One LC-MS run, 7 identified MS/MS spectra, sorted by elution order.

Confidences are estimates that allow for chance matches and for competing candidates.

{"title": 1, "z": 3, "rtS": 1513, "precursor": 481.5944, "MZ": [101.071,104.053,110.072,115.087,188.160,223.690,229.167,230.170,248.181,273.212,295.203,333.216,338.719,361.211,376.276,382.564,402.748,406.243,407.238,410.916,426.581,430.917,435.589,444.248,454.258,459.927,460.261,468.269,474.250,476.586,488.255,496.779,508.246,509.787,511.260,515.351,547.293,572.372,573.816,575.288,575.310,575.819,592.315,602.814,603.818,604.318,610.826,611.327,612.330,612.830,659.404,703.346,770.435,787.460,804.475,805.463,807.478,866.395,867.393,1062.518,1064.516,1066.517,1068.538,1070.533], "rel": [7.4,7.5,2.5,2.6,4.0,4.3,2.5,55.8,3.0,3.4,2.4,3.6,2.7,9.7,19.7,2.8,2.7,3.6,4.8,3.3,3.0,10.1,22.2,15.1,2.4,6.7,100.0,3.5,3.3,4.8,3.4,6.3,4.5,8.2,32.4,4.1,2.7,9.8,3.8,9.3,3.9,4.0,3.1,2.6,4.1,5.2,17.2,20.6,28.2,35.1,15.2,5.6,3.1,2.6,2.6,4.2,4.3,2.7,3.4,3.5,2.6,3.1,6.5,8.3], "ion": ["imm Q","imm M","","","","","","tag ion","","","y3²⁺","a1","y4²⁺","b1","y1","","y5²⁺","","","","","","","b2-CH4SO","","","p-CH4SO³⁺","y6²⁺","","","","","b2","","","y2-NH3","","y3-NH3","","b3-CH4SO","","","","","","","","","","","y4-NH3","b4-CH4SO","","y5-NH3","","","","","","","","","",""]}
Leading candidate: [+229.1629]-MM[+15.9949]MQSGRK[+229.1629], 0.95

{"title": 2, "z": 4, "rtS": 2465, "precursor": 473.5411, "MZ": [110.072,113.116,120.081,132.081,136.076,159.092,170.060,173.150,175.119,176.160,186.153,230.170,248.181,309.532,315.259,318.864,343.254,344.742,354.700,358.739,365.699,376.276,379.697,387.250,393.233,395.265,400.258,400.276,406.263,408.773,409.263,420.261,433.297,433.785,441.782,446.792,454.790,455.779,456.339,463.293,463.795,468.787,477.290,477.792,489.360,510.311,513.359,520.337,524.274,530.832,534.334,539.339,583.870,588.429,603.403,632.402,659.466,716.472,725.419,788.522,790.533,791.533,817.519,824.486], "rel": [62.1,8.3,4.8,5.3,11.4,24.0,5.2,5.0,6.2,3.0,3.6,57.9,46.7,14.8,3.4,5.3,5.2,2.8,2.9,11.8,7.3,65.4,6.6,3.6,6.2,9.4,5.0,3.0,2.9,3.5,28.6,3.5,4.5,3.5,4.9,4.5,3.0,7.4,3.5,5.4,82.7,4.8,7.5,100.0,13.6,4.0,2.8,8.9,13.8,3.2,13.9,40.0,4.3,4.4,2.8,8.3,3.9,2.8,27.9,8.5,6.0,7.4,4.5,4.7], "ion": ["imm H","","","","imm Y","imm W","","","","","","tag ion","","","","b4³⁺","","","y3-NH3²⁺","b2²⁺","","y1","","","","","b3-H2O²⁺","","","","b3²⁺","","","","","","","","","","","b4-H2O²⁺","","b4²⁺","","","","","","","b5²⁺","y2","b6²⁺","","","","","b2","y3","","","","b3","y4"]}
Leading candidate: [+229.1629]-K[+229.1629]ETHIVWYK[+229.1629], 0.99

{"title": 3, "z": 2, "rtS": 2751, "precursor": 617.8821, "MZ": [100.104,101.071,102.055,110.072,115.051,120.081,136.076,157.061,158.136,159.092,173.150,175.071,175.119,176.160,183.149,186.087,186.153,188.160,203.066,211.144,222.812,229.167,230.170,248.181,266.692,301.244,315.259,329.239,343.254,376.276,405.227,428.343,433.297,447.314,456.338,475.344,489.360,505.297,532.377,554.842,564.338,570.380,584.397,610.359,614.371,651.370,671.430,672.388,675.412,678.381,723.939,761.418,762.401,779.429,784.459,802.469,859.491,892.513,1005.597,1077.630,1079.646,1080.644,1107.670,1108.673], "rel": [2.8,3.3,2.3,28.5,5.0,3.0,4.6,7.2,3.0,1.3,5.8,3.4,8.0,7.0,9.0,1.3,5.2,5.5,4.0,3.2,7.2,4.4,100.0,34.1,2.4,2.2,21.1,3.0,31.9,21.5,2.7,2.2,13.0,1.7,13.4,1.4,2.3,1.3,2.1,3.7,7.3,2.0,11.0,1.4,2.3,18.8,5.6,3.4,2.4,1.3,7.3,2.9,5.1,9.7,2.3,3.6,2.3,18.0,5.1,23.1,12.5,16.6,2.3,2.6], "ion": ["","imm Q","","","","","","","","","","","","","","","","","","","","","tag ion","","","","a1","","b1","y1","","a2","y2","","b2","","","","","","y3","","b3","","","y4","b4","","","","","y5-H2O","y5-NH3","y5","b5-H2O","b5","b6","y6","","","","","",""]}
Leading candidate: [+229.1629]-IIQSMGK[+229.1629], 0.99

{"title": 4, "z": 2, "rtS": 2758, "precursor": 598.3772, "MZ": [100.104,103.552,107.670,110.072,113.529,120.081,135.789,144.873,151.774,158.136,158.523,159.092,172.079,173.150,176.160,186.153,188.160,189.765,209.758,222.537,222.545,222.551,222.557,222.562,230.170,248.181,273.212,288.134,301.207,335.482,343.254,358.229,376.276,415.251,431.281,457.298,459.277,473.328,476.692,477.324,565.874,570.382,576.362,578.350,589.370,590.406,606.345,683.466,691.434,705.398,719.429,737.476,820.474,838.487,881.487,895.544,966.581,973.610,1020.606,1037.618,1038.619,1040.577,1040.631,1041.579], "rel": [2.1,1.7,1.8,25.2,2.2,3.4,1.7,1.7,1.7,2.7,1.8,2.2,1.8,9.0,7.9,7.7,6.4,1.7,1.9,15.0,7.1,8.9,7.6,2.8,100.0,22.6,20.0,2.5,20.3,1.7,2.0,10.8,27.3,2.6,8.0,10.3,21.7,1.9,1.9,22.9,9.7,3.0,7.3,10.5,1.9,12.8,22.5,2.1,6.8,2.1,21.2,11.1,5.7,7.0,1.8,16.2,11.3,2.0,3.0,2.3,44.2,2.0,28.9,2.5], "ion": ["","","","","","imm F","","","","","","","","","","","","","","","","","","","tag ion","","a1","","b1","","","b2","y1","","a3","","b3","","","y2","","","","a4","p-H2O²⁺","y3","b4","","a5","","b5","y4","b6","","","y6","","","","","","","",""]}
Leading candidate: [+229.1629]-AGTFLTK[+229.1629], 0.99

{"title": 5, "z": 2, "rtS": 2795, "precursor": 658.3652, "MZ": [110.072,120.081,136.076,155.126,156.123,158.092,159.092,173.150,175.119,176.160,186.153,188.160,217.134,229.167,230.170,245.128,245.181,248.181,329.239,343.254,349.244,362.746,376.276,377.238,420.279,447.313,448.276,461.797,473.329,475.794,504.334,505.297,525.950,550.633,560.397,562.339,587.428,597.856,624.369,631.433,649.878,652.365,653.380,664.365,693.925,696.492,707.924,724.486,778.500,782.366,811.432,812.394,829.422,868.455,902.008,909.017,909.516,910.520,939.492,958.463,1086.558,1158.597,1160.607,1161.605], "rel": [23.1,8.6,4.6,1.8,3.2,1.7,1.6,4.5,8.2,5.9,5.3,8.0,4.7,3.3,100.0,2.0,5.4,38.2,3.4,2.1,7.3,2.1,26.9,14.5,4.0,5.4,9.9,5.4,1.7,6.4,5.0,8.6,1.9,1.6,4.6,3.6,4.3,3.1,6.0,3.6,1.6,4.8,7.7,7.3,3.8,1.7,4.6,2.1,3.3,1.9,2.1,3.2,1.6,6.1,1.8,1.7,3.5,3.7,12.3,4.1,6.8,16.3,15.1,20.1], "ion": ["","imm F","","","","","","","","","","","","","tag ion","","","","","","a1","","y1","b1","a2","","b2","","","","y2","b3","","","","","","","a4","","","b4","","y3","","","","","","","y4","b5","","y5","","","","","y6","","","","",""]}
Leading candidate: [+229.1629]-FAGFC[+57.0215]QK[+229.1629], 0.99

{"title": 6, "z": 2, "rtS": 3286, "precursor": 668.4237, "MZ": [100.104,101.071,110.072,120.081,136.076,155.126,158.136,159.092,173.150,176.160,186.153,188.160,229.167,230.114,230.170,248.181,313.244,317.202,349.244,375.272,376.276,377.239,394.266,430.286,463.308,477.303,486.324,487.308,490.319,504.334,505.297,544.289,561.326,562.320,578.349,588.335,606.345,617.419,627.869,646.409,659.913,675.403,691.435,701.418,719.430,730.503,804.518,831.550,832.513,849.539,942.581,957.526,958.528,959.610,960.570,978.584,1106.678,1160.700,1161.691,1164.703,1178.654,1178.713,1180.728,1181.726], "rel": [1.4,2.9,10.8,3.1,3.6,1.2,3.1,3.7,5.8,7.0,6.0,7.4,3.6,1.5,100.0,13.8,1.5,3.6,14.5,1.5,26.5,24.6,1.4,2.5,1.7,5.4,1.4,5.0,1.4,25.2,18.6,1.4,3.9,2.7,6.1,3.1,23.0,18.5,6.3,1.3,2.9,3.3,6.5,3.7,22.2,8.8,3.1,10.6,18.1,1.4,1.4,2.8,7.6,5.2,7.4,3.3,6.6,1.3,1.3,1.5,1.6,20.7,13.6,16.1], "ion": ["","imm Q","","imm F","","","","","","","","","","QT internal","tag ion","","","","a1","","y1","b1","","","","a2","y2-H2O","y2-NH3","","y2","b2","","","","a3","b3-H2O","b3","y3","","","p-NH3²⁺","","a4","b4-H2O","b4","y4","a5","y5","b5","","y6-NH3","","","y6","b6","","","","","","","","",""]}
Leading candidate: [+229.1629]-FQTLIQK[+229.1629], 0.90; alternatively [+229.1629]-FQTLLQK[+229.1629], 0.10

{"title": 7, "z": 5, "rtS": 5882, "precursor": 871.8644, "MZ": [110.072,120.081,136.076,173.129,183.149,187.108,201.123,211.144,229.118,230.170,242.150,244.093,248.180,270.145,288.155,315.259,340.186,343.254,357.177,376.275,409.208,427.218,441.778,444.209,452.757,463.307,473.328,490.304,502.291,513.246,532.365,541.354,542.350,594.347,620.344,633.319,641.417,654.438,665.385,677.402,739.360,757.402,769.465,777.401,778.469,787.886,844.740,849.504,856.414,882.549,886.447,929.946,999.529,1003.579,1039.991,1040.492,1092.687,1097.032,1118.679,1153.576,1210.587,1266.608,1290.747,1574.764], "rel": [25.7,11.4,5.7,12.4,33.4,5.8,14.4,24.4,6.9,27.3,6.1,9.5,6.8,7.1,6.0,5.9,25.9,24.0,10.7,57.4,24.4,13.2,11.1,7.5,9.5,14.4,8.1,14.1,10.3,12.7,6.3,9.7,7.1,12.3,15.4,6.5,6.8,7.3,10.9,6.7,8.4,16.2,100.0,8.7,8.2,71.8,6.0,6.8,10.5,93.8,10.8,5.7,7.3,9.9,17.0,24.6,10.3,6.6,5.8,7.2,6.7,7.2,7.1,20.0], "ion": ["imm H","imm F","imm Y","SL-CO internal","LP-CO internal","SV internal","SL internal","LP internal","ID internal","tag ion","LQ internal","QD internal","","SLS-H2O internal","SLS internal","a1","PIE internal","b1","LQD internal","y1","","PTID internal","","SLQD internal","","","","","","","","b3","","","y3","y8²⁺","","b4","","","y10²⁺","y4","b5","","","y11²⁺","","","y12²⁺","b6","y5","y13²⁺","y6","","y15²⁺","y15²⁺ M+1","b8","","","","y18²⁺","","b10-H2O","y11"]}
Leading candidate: [+229.1629]-LPTIDLPIESVSLSLQDLIGYFHPPDEHLEHEDK[+229.1629], 0.99

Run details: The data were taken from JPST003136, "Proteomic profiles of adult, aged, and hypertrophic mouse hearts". Species: Mus musculus. The study examines how protein isoform usage in the mouse heart changes with age and with isoproterenol-induced pathological hypertrophy, compared with the fetal gene program. Adult and aged mice of both sexes received saline or isoproterenol by osmotic pump for 7 or 14 days. Left ventricle proteomes were multiplexed with TMT 10-plex. Experimental condition: strain: C57BL/6J; material: heart left ventricle. The protease here was trypsin. Instrument used: Q Exactive. Fragmentation used: HCD.